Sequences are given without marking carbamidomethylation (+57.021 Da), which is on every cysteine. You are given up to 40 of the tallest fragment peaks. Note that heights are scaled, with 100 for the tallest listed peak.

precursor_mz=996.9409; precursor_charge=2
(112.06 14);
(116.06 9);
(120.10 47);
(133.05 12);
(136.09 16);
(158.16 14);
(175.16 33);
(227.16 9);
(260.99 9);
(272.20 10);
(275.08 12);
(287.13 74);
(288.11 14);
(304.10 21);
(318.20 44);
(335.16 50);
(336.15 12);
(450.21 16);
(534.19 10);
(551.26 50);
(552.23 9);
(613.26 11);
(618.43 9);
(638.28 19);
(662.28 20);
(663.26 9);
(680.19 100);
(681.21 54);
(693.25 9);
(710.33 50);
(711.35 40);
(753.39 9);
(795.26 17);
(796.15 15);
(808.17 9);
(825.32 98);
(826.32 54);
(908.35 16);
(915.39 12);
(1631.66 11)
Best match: FRYQDDFLLDESECR
ID confidence: confident
Modifications: only the fixed ones
Precursor error: -0.5 ppm
Share of listed intensity explained: 69%
Neutral mass: 1991.867 Da
Order not fixed by the main ion series: F1-R2, Y3-D5, F7-L8, S12-E13
Ions assigned: 175.16: y1, 335.16: y2, 551.26: y4, 680.19: y5, 795.26: y6, 908.35: y7, 304.10: b2, 710.33: b5, 825.32: b6, 158.16: y1-NH3, 534.19: y4-NH3, 662.28: y5-H2O, 287.13: b2-NH3, 450.21: b3-NH3, 693.25: b5-NH3, 808.17: b6-NH3, 136.09: Imm-Y, 552.23: y4 13C, 681.21: y5 13C, 826.32: b6 13C

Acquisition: Proteins were proteolysed with trypsin. Spectra from Orbitrap Fusion Lumos. The fragment scans are low resolution (about ±0.5 m/z).